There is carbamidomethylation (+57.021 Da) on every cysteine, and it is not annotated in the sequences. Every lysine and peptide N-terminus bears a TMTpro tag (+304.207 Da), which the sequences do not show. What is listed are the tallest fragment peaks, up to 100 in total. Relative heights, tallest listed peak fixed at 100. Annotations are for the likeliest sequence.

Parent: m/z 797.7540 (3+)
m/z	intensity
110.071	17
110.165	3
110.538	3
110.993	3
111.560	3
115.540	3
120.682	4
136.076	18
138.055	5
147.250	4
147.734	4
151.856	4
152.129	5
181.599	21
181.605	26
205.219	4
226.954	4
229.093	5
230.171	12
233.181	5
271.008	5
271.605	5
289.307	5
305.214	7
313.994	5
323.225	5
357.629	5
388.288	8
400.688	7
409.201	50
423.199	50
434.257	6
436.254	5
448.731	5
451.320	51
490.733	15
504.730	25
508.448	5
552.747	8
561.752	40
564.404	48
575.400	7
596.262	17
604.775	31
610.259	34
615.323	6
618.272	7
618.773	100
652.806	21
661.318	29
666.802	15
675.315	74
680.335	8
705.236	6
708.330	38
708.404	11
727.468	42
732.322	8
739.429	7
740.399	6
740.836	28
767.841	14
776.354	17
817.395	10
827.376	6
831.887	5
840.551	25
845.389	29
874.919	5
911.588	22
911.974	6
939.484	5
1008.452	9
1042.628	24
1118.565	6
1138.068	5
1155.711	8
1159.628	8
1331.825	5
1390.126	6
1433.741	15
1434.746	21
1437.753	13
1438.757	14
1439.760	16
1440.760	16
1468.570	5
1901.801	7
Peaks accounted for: 451.320 [y1 +K]; 564.404 [y2 +L]; 727.468 [y3 +Y]; 840.551 [y4 +L]; 911.588 [y5 +A]; 1042.628 [y6 +M]; 1155.711 [y7 +I]; 434.257 [b1 +E]; 708.330 [b3 +CN]; 845.389 [b4 +H]; 423.199 [b4 2+]; 1008.452 [b5 +Y]; 504.730 [b5 2+]; 561.752 [b6 2+ +N]; 618.773 [b7 2+ +N]; 675.315 [b8 2+ +I]; 740.836 [b9 2+ +M]; 776.354 [b10 2+ +A]; 827.376 [b4-H2O]; 552.747 [b6-H2O 2+]; 610.259 [b7-NH3 2+]; 666.802 [b8-NH3 2+]; 732.322 [b9-NH3 2+]; 767.841 [b10-NH3 2+]; 680.335 [a3]; 817.395 [a4]; 229.093 [NN internal]; 110.071 [immonium H]; 136.076 [immonium Y]; 305.214 [tag ion]
Suggested sequence: ECNHYNNIMALYLK (0.99)
Elemental formula: C94[13C]14H169N23[15N]4O29S2
Theoretical neutral mass: 2390.2372 Da
Mass error: +1.2 ppm
Bond coverage: 12 of 13
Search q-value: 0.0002
Order not fixed by the main ion series: C2-N3

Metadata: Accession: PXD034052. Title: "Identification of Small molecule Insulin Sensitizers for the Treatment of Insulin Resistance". Species sampled: Mus musculus. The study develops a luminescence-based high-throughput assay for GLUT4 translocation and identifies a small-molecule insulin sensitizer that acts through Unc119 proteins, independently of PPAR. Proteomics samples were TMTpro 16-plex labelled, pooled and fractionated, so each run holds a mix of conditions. Recorded for this sample: multiplex: pooled TMTpro-16plex channels of mixed experimental conditions. Proteins were proteolysed with trypsin. Acquired on Orbitrap Eclipse with HCD.